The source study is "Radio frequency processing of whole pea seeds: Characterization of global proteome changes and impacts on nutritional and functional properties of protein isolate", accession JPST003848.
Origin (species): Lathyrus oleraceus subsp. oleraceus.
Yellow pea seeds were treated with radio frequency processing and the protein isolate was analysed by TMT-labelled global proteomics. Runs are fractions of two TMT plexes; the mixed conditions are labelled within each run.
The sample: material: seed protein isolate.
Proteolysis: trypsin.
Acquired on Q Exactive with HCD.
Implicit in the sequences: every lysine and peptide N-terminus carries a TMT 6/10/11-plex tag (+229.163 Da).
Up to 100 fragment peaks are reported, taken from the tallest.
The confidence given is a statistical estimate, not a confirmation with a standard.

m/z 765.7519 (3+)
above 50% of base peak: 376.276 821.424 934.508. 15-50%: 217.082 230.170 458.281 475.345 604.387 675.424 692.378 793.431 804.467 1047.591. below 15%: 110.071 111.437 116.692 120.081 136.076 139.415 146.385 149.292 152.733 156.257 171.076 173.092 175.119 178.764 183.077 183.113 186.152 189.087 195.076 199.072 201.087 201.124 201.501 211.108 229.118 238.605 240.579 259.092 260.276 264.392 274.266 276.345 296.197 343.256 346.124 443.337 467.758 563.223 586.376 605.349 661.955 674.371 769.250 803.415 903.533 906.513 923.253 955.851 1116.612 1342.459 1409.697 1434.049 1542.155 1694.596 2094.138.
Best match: LDFSEILSEEVEAEVK
ID confidence: confident, 99%
Modified residues: only the fixed ones | Calculated mass: 2294.2299 Da | Explained intensity: 84% | Backbone bonds with an ion: 13 of 15 | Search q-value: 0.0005
Marked peaks: 821.424: b5 | 376.276: y1 | 934.508: b6 | 475.345: y2 | 230.170: whole tag | 675.424: y4 | 604.387: y3 | 458.281: b2 | 217.082: SE internal | 692.378: b4 | 804.467: y5 | 1047.591: b7 | 793.431: y12-H2O++ | 183.113: LS-H2O internal | 189.087: SE-CO internal | 199.072: SE-H2O internal | 346.124: SEE internal | 605.349: b3 | 259.092: EE internal | 201.124: LS internal | 229.118: EV internal | 120.081: imm. F | 1116.612: b8-H2O | 586.376: y3-H2O | 906.513: a6 | 903.533: y6 | 674.371: b4-H2O | 803.415: b5-H2O | 343.256: b1 | 183.077: EA-H2O internal | 201.087: EA internal | 211.108: EV-H2O internal | 173.092: EA-CO internal